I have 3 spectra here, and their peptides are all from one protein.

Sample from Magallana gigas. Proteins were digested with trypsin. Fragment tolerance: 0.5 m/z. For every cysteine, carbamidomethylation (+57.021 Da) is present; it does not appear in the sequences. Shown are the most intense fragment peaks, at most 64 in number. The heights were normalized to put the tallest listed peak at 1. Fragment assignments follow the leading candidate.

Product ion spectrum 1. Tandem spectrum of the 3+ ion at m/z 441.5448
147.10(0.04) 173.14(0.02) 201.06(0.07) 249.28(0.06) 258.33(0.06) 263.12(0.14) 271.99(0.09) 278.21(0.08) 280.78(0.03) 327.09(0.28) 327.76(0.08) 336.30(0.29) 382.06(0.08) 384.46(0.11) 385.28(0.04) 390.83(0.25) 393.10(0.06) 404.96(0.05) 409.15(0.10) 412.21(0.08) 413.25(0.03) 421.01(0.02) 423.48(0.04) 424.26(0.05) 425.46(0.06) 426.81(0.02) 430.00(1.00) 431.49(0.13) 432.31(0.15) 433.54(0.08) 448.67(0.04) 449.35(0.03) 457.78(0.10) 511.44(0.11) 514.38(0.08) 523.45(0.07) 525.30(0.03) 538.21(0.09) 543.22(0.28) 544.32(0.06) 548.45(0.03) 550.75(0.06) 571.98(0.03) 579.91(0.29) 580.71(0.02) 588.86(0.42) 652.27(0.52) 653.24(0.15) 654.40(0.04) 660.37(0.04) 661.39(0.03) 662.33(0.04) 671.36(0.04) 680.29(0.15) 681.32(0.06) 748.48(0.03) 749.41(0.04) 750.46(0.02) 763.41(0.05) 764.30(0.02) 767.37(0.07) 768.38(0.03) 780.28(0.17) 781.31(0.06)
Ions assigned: 430.00 b_4 | 652.27 y_5 | 588.86 b_10^2+ | 579.91 b_10-H2O^2+ | 336.30 b_6^2+ | 327.09 y_5^2+ or b_6-H2O^2+ | 543.22 b_5 | 390.83 y_6^2+ | 780.28 y_6 | 653.24 y_5 isotope | 263.12 b_5-H2O^2+ | 409.15 y_3 | 457.78 b_8^2+ | 538.21 y_4 | 271.99 b_5^2+ or b_2 | 278.21 y_2 | 412.21 b_4-H2O | 514.38 b_9-H2O^2+ | 767.37 b_7-H2O | 781.31 y_6 isotope | 544.32 b_5 isotope | 147.10 y_1 | 671.36 b_6 | 413.25 b_4-H2O isotope | 768.38 b_7-H2O isotope
Best candidate: RDGTLQNEMMK
ID confidence: 99%

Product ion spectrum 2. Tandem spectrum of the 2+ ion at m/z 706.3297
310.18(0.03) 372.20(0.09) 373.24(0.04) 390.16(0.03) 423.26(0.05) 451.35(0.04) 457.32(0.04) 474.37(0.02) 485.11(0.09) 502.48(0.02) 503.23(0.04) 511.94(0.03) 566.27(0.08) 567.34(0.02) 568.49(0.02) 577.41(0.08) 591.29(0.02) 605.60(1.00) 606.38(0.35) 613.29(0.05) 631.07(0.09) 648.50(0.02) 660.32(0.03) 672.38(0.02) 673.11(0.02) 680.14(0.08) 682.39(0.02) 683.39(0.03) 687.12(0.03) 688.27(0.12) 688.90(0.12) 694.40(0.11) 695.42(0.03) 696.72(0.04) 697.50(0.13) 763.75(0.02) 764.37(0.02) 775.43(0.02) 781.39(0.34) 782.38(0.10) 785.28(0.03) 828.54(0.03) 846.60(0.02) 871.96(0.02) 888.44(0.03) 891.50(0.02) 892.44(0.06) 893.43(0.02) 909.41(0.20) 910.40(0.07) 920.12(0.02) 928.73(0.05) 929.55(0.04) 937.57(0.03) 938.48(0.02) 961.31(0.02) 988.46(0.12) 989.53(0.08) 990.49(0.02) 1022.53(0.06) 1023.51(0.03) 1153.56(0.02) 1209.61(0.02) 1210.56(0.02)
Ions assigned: 781.39 y_6 | 909.41 y_7 | 697.50 parent-H2O^2+ | 694.40 y_5 | 782.38 y_6 isotope | 372.20 b_3-H2O | 485.11 b_4-H2O | 577.41 y_9^2+ | 566.27 y_4 | 910.40 y_7 isotope | 1022.53 y_8 | 892.44 y_7-NH3 | 613.29 b_5-H2O | 451.35 y_3 | 503.23 b_4 | 390.16 b_3 | 695.42 y_5 isotope | 511.94 y_8^2+ | 1023.51 y_8 isotope | 893.43 y_7-NH3 isotope | 1153.56 y_9 | 567.34 y_4 isotope
Best candidate: EEMLQSQDYLR
ID confidence: 99%

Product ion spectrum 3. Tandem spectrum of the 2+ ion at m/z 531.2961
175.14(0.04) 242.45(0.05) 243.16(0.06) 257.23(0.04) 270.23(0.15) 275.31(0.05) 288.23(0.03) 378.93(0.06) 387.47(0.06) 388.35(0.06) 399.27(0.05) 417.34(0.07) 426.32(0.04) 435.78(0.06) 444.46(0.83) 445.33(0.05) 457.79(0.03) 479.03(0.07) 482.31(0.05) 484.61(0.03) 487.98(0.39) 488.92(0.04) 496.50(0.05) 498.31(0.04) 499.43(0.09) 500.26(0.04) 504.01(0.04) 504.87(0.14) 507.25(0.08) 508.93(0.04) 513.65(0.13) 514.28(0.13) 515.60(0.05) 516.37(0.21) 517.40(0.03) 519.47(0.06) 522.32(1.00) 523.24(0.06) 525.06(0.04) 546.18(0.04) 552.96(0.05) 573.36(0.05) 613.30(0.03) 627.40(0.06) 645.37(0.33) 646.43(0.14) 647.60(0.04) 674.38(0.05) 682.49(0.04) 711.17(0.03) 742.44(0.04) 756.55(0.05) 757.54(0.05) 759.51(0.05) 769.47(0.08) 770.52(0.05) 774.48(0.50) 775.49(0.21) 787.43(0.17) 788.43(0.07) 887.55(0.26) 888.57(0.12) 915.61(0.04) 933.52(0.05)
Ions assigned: 522.32 parent-H2O^2+ | 444.46 y_7^2+ | 774.48 y_6 | 487.98 y_8^2+ | 645.37 y_5 | 887.55 y_7 | 516.37 y_4 | 775.49 y_6 isotope | 787.43 b_7 | 270.23 b_3-H2O | 646.43 y_5 isotope | 888.57 y_7 isotope | 499.43 y_4-NH3 | 769.47 b_7-H2O | 417.34 b_4 | 788.43 b_7 isotope | 627.40 y_5-H2O | 388.35 y_3 | 756.55 y_6-H2O | 275.31 y_2 | 399.27 b_4-H2O | 674.38 b_6 | 175.14 b_2 | 915.61 b_8 | 546.18 b_5 | 500.26 y_4-NH3 isotope | 257.23 y_2-H2O | 288.23 b_3 | 517.40 y_4 isotope
Best candidate: SSLEEQLKK
ID confidence: 99%

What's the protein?
Alpha-actinin, sarcomeric (CGI_10003110, K1RH58).

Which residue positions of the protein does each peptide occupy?
EEMLQSQDYLR (403-413), RDGTLQNEMMK (602-612), SSLEEQLKK (650-658).

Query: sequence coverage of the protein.
Covered: 31 of 880 residues = 4%.